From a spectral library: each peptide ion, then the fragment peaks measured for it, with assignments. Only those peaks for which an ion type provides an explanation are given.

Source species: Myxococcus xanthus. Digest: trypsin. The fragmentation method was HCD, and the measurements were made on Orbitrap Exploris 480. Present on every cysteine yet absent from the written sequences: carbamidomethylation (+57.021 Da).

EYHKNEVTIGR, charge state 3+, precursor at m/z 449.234
265.118 <19> (a2) / 327.654 <7> (b5-H2O(2+)) / 329.183 <5> (y6-NH3(2+)) / 345.224 <32> (y3) / 392.172 <11> (b6-H2O(2+)) / 401.182 <5> (b6(2+)) / 412.161 <8> (b3-H2O) / 441.709 <11> (b7-H2O(2+)) /
443.229 <23> (precursor-H2O(3+)) / 446.273 <100> (y4) / 458.762 <9> (y8(2+)) / 527.293 <21> (y9(2+)) / 540.262 <5> (b4-H2O) / 545.342 <13> (y5) / 674.384 <6> (y6) / 783.347 <7> (b6-H2O) /
788.426 <8> (y7)
Confidence: 99%

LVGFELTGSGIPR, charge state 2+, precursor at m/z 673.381
255.144 <4> (y2-NH3) / 258.146 <3> (internal-SGI) / 270.181 <16> (b3) / 272.172 <20> (y2) / 334.140 <11> (internal-GFE) / 433.211 <5> (internal-VGFE) / 442.276 <6> (y4) / 518.299 <3> (a5) /
529.310 <10> (y5) / 546.289 <6> (b5) / 586.331 <41> (y6) / 687.379 <56> (y7) / 800.458 <37> (y8) / 929.507 <39> (y9) / 1076.583 <13> (y10) / 1133.596 <100> (y11) /
1232.671 <5> (y12)
Confidence: 90%

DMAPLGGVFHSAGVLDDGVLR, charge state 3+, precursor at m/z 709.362
318.112 <17> (b3) / 341.218 <8> (internal-AGVL) / 444.293 <19> (y4) / 559.319 <18> (y5) / 571.323 <6> (internal-PLGGVF) / 603.662 <42> (y18(3+)) / 619.828 <8> (y12(2+)) / 674.353 <19> (y6) /
684.354 <11> (y13-H2O(2+)) / 693.368 <8> (y13(2+)) / 787.427 <20> (y7) / 790.916 <7> (y16-H2O(2+)) / 799.917 <59> (y16(2+)) / 856.460 <49> (y17(2+)) / 886.506 <6> (y8) / 895.975 <8> (y18-H2O(2+)) /
904.986 <100> (y18(2+)) / 940.502 <27> (y19(2+)) / 943.518 <22> (y9) / 1014.557 <15> (y10) / 1101.591 <24> (y11) / 1238.648 <8> (y12) / 1385.713 <7> (y13) / 1386.705 <8> (y13 isotope)
Confidence: 99%

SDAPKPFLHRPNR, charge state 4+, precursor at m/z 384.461
331.676 <2> (y5-NH3(2+)) / 340.193 <7> (y5(2+)) / 346.197 <4> (y8(3+)) / 386.217 <3> (y3) / 388.895 <3> (y9(3+)) / 396.733 <5> (y6(2+)) / 421.247 <17> (y10(3+)) / 444.928 <13> (y11(3+)) /
461.753 <2> (y7-NH3(2+)) / 470.267 <12> (y7(2+)) / 483.269 <14> (y12(3+)) / 510.279 <12> (y8-NH3(2+)) / 518.794 <100> (y8(2+)) / 574.330 <2> (y9-NH3(2+)) / 582.841 <15> (y9(2+)) / 631.368 <18> (y10(2+))
Confidence: 99%

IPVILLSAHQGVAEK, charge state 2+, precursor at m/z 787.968
276.156 <8> (y2) / 310.212 <100> (b3) / 347.192 <22> (y3) / 395.302 <30> (a4) / 423.296 <76> (b4) / 503.283 <18> (y5) / 508.384 <14> (a5) / 536.381 <49> (b5) /
576.824 <8> (y11(2+)) / 614.314 <9> (y6-NH3) / 631.340 <14> (y6) / 633.369 <21> (y12(2+)) / 649.459 <15> (b6) / 682.903 <10> (y13(2+)) / 731.425 <92> (y14(2+)) / 768.397 <32> (y7) /
839.438 <32> (y8) / 926.469 <96> (y9) / 1039.553 <84> (y10) / 1152.636 <86> (y11) / 1228.742 <14> (b12) / 1265.717 <39> (y12) / 1364.800 <27> (y13)
Confidence: 99%

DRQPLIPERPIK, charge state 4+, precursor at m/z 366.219
255.109 <7> (b2-NH3) / 272.135 <10> (b2) / 361.719 <7> (precursor-H2O(4+)) / 370.227 <100> (y6(2+)) / 383.205 <5> (internal-PER) / 400.193 <69> (b3) / 426.772 <8> (y7(2+)) / 513.349 <7> (y4) /
582.331 <10> (a5) / 593.325 <18> (b10-NH3(2+)) / 610.330 <33> (b5) / 642.392 <18> (y5) / 739.447 <20> (y6)
Confidence: 99%